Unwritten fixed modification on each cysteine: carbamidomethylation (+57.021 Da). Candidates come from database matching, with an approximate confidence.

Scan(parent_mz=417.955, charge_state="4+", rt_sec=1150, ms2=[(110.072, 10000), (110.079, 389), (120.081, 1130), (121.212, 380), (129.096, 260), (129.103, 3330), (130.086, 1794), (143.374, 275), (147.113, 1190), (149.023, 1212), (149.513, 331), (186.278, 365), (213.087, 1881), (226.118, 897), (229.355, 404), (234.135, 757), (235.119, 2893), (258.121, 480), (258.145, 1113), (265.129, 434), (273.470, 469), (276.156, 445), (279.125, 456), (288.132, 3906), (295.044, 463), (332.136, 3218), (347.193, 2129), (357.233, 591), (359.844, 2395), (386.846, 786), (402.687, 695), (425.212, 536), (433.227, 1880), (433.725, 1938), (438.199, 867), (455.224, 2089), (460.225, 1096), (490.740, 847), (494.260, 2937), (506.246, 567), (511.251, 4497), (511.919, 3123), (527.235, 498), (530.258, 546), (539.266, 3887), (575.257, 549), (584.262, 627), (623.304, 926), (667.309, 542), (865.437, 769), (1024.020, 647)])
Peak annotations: 147.113 -> y1, 276.156 -> y2, 347.193 -> y3, 494.260 -> y4, 623.304 -> y5, 865.437 -> y7, 433.227 -> y7(2+), 490.740 -> y8(2+), 539.266 -> y9(2+), 359.844 -> y9(3+), 511.251 -> y13(3+), 235.119 -> b2, 402.687 -> b7(2+), 129.103 -> y1-18, 130.086 -> y1-17, 258.145 -> y2-18, 530.258 -> y9-18(2+), 332.136 -> b3-18, 460.225 -> b4-18, 575.257 -> b5-17, 288.132 -> b5-17(2+), 213.087 -> int(PD), 455.224 -> int(PDKN), 667.309 -> int(PDKNPD), 110.072 -> imm H, 120.081 -> imm F, 433.725 -> y7(2+)+i
Putative IDs: {"HPDKNPDNKEFAEK": "99%"}
Theoretical neutral mass: 1667.7903 Da; Explained intensity: 79%; Bonds covered: 10 of 13; Source protein: DnaJ homolog subfamily B member 2 (DNAJB2, P25686); Residues: 31-44; Organism: Homo sapiens; Measured neutral mass: 1667.791 Da; Order taken from the database: D3-N5, N8-K9

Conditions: Material from Homo sapiens was analysed. MS2 fragmentation method: HCD.